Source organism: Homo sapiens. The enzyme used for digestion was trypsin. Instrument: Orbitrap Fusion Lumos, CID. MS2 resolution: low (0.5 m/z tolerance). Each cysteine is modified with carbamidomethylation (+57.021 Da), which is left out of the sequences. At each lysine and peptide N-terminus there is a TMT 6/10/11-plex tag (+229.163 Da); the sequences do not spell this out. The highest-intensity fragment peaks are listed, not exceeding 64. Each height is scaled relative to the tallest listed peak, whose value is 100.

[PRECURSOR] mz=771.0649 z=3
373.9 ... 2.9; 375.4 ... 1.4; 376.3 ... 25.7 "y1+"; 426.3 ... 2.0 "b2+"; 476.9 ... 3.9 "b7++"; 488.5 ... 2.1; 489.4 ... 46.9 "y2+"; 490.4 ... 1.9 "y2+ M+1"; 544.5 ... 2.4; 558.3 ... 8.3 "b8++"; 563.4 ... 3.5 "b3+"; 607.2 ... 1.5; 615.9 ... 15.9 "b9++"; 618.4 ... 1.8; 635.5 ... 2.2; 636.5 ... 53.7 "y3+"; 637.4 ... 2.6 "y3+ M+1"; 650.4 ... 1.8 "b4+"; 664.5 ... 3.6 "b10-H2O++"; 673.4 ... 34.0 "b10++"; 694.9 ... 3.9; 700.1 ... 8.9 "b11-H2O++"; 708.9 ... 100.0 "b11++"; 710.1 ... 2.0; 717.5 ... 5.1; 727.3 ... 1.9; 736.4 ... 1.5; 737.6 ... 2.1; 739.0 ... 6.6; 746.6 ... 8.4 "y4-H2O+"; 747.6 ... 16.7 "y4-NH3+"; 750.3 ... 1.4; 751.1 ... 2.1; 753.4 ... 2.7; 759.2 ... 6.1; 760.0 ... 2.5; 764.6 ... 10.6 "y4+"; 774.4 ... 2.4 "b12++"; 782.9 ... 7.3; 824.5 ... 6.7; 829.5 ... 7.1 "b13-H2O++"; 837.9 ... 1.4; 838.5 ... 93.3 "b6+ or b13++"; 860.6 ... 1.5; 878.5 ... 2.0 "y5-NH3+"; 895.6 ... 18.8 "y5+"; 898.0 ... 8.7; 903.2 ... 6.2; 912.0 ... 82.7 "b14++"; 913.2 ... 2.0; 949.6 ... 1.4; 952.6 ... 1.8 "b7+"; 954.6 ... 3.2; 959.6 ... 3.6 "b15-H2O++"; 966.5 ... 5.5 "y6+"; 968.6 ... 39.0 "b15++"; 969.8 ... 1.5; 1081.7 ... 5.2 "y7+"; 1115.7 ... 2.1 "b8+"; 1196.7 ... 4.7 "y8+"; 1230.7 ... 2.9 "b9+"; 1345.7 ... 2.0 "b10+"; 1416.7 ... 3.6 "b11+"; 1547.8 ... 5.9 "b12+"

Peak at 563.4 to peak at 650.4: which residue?
Delta = 87.0; match: serine (S) (residue mass 87.0).

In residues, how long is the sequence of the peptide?
16 residues in total.

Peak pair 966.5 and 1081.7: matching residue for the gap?
Spacing 115.2 -> aspartate (D), residue mass 115.0.

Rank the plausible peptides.
PVHSSTNYDDAMQFLK
Confidence in the match: 99%